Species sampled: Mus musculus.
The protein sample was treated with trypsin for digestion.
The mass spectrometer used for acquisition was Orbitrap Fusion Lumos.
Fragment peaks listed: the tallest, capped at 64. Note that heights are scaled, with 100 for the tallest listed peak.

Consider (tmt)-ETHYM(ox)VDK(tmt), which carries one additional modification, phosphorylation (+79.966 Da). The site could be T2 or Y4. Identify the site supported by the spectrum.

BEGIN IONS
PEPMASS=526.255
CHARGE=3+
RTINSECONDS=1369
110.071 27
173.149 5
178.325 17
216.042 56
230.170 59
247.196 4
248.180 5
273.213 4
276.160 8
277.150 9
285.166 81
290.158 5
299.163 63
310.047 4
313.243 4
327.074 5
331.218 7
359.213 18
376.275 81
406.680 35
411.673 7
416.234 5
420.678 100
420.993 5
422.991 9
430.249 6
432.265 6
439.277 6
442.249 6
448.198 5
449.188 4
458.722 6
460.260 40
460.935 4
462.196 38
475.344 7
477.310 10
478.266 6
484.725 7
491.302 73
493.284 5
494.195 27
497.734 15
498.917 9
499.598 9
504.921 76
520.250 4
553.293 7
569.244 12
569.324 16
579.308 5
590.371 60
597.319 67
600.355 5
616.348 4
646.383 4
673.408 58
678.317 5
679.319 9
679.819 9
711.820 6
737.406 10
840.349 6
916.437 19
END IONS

The site of modification is Y4; the peptide is (tmt)-ETHY(ph)M(ox)VDK(tmt). There is a fit between b3++ at 299.163, b2 at 460.260 and b3 at 597.319 and Y4, and none between b3++ at 299.163, b2 at 460.260 and b3 at 597.319 and T2.

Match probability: 99%
What each peak is: y1 at 376.275, y2 at 491.302, y3 at 590.371, y4 at 737.406, b1 at 359.213, b2 at 460.260, b3 at 597.319, b3++ at 299.163, b4 at 840.349, b4++ at 420.678, b5++ at 494.195, y4-CH4SO at 673.408, y5-CH4SO at 916.437, b2-H2O at 442.249, b3-H2O at 579.308, b3-H2O++ at 290.158, b4-H2O++ at 411.673, a1 at 331.218, a2 at 432.265, a3 at 569.324, prec-CH4SO+++ at 504.921, prec-H2O+++ at 520.250, immonium H at 110.071, immonium Y(ph) at 216.042, cleaved tag at 230.170